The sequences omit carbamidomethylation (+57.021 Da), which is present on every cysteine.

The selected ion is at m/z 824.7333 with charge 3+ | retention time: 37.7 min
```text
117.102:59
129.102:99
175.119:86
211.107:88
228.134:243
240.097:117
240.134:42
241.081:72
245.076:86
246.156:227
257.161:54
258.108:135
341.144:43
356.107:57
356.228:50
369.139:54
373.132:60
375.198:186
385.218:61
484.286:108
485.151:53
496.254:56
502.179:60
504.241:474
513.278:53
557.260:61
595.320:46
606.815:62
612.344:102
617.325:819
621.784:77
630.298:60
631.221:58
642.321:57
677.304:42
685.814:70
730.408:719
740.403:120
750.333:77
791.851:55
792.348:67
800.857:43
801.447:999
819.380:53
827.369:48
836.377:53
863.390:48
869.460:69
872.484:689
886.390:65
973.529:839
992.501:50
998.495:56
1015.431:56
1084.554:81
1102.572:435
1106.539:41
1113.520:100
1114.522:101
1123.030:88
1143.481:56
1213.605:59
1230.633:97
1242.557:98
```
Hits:
- (carb)-RRQQQEEDEQETAALLEEAR: strong
Elemental formula: C98H162N34O41; Precursor error: +5.8 ppm; Share of listed intensity explained: 79%; Cleavages seen: 15 of 19; Protein match: Splicing factor YJU2 (YJU2, Q9BW85); Species: Homo sapiens; Precursor neutral mass: 2471.178 Da; Order not fixed by the main ion series: R1-Q4
Ion assignments:
```text
117.102:59 (none)
129.102:99 (none)
175.119:86 (y1)
211.107:88 (none)
228.134:243 (none)
240.097:117 (int QE-H2O)
240.134:42 (none)
241.081:72 (none)
245.076:86 (int ED)
246.156:227 (y2)
257.161:54 (none)
258.108:135 (int QE)
341.144:43 (none)
356.107:57 (none)
356.228:50 (none)
369.139:54 (none)
373.132:60 (none)
375.198:186 (y3)
385.218:61 (none)
484.286:108 (none)
485.151:53 (none)
496.254:56 (none)
502.179:60 (int QEED)
504.241:474 (y4)
513.278:53 (none)
557.260:61 (b8^2+)
595.320:46 (none)
606.815:62 (y11-H2O^2+)
612.344:102 (b4)
617.325:819 (y5)
621.784:77 (b9^2+)
630.298:60 (none)
631.221:58 (none)
642.321:57 (none)
677.304:42 (b10-NH3^2+)
685.814:70 (b10^2+)
730.408:719 (y6)
740.403:120 (b5)
750.333:77 (b11^2+)
791.851:55 (b12-H2O^2+)
792.348:67 (b12-NH3^2+)
800.857:43 (b12^2+)
801.447:999 (y7)
819.380:53 (none)
827.369:48 (b13-H2O^2+)
836.377:53 (b13^2+)
863.390:48 (b14-NH3^2+)
869.460:69 (none)
872.484:689 (y8)
886.390:65 (none)
973.529:839 (y9)
992.501:50 (none)
998.495:56 (b7)
1015.431:56 (none)
1084.554:81 (y10-H2O)
1102.572:435 (y10)
1106.539:41 (none)
1113.520:100 (b8)
1114.522:101 (b8 13C)
1123.030:88 (none)
1143.481:56 (none)
1213.605:59 (y11-NH3)
1230.633:97 (y11)
1242.557:98 (b9)
```

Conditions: The origin of the sample is Homo sapiens. The digest was prepared with trypsin. Fragmentation was done with HCD.